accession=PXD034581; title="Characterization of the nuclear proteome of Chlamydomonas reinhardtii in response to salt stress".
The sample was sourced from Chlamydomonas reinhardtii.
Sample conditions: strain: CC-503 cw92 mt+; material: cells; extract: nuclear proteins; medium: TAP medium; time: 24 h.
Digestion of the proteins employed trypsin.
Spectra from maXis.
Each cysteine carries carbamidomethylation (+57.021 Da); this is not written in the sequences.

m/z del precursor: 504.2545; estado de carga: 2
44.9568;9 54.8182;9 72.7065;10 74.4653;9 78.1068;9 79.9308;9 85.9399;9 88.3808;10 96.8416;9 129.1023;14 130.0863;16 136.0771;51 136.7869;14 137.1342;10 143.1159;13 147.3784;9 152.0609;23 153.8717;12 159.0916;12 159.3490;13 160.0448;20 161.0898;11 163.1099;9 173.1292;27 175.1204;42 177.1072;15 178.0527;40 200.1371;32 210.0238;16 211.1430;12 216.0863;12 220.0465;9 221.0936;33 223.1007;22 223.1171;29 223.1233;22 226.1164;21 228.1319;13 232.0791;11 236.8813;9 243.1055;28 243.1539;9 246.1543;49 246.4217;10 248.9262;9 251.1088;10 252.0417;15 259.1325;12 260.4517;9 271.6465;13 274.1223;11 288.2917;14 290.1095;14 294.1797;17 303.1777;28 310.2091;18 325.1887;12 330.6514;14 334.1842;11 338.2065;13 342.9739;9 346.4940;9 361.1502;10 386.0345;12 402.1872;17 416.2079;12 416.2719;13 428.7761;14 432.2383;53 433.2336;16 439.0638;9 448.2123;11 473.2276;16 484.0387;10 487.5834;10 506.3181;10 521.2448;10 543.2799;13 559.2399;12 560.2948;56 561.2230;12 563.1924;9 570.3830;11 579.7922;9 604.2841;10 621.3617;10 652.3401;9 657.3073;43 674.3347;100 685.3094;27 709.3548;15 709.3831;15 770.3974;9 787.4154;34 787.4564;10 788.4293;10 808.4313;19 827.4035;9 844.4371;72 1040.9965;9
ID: YGLNQWAR (secure, 99%)
PTMs: none | Chemical formula: C46H66N14O12 | Calculated mass: 1006.4985 Da | Explained intensity: 33% | Cleavages seen: 7 of 7 | Protein: Uncharacterized protein (CHLRE_03g197350v5, A0A2K3DYR4) | Position in protein: 25-32 | Protein's organism: Chlamydomonas reinhardtii | Neutral mass: 1006.494 Da
Fragment ions:
  175.1204 y1
  246.1543 y2
  432.2383 y3
  560.2948 y4
  674.3347 y5
  787.4154 y6
  844.4371 y7
  221.0936 b2
  448.2123 b4
  657.3073 y5-NH3
  770.3974 y6-NH3
  827.4035 y7-NH3
  559.2399 b5-NH3
  136.0771 Imm-Y
  159.0916 Imm-W